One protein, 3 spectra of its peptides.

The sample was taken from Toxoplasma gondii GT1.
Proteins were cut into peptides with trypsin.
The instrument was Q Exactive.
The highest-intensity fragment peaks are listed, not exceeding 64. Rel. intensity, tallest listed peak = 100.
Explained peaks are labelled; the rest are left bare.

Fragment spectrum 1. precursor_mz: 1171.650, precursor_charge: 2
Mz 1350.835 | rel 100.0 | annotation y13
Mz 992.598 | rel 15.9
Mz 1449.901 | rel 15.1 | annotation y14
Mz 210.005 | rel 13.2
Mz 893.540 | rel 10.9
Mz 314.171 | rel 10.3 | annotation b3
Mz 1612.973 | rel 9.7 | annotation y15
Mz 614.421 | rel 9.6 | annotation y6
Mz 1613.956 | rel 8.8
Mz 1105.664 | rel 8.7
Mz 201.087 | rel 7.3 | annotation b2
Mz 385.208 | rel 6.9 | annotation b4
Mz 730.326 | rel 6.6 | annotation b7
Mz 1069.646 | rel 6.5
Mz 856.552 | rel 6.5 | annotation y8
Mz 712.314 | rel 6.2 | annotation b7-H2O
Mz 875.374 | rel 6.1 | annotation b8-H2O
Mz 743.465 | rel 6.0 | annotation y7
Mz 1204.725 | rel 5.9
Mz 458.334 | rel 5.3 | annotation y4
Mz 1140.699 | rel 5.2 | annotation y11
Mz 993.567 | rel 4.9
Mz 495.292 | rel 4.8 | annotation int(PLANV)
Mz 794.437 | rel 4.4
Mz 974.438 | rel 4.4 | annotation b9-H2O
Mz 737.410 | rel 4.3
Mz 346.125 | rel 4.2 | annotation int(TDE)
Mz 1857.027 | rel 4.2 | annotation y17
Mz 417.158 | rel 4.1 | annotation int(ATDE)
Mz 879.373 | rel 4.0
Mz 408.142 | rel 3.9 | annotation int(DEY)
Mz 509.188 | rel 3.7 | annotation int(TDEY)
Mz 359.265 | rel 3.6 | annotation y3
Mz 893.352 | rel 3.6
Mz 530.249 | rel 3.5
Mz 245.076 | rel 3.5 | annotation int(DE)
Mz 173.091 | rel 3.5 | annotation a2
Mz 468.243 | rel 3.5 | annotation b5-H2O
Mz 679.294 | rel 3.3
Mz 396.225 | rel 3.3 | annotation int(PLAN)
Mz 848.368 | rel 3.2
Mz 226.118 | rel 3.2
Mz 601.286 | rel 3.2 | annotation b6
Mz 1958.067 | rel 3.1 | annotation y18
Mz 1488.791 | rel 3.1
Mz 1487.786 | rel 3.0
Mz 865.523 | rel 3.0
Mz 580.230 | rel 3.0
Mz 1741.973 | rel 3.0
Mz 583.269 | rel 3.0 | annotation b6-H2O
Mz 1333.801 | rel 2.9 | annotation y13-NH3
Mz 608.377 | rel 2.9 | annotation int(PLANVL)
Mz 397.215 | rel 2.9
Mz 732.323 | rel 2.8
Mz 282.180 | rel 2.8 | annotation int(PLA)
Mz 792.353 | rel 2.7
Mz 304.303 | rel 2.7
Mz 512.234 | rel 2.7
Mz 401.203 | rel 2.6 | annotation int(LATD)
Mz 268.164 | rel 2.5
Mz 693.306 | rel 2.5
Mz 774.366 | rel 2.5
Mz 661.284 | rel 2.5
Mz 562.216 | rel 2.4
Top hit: AELATDEYVPLANVLEGVVIVK
Match probability: 99%

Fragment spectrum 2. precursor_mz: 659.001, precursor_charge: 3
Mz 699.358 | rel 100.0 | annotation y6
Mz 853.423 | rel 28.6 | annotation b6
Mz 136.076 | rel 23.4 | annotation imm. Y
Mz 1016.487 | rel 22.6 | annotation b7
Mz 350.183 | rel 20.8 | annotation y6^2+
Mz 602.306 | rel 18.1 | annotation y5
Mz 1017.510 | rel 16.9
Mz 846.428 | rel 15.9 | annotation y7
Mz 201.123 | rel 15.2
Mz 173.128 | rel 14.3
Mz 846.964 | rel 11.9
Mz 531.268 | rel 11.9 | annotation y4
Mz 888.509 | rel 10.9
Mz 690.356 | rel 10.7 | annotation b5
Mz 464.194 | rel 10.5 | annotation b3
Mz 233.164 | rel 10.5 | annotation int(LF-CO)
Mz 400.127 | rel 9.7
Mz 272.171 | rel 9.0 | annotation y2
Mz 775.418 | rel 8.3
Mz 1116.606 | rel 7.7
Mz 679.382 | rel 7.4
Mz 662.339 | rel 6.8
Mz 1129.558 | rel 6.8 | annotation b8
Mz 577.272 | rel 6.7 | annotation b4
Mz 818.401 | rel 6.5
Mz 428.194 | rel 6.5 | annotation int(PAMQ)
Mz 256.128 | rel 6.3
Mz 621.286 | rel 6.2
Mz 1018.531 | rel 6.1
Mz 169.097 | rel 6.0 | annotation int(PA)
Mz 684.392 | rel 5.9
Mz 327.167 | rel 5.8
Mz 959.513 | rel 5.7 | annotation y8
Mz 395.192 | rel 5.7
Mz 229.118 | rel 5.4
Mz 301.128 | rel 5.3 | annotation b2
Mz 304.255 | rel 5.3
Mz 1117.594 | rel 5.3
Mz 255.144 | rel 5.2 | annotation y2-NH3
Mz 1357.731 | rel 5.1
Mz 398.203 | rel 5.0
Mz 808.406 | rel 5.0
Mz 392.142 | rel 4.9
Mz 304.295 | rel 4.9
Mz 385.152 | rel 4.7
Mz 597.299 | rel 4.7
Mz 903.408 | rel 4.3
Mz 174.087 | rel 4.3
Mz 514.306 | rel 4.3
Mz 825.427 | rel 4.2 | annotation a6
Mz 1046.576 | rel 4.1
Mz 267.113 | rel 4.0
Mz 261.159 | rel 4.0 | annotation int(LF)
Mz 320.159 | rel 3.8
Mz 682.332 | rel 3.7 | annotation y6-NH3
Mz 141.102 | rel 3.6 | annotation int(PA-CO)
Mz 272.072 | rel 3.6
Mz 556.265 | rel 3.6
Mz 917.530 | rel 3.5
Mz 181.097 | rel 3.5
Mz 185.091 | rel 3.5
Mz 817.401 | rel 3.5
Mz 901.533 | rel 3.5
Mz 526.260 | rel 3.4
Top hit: YHYLLYYLFPAMQPR
Match probability: 99%

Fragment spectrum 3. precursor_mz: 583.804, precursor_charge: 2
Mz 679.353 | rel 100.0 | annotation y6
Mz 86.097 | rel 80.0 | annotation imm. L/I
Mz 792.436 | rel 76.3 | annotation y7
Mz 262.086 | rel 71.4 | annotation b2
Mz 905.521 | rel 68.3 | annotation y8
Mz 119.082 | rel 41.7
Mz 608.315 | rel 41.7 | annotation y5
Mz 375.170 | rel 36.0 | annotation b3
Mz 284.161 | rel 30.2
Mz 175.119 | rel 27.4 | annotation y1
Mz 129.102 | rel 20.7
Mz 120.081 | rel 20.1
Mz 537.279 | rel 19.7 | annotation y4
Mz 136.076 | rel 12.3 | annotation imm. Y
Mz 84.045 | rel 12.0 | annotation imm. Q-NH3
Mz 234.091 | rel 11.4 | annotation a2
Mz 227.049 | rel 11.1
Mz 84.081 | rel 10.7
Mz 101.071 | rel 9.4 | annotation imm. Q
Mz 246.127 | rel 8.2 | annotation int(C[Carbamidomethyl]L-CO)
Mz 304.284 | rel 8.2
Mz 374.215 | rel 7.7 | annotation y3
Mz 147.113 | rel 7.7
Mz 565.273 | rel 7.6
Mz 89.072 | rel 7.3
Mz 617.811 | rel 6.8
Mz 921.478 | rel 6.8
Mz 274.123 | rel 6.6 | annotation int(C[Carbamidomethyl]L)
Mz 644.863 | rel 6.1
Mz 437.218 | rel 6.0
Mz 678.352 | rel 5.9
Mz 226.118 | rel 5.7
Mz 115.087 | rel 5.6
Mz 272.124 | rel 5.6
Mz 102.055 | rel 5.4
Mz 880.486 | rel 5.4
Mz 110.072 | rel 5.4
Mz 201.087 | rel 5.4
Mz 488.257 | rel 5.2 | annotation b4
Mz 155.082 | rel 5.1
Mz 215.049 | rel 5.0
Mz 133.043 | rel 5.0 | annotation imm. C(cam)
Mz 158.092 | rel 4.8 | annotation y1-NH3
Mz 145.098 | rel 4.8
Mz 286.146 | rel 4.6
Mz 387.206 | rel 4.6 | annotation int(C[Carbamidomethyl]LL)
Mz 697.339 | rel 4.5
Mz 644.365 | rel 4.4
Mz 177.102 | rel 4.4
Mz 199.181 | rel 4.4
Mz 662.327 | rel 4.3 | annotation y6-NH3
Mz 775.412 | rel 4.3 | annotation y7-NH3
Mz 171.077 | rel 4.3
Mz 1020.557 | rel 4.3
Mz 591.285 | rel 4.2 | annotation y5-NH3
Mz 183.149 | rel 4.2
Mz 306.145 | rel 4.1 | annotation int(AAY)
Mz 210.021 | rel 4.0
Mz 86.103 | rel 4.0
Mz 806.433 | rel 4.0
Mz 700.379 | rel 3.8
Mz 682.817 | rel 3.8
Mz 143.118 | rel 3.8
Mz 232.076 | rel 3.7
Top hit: TC[Carbamidomethyl]LLAAYAQR
Match probability: 99%

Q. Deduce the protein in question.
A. Proteasome 26S regulatory subunit (TGGT1_313410, S7W860).

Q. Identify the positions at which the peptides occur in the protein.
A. TCLLAAYAQR (664-673), YHYLLYYLFPAMQPR (947-961), AELATDEYVPLANVLEGVVIVK (1059-1080).

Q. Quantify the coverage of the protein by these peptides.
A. Out of 1091 residues, 47; that is 4%.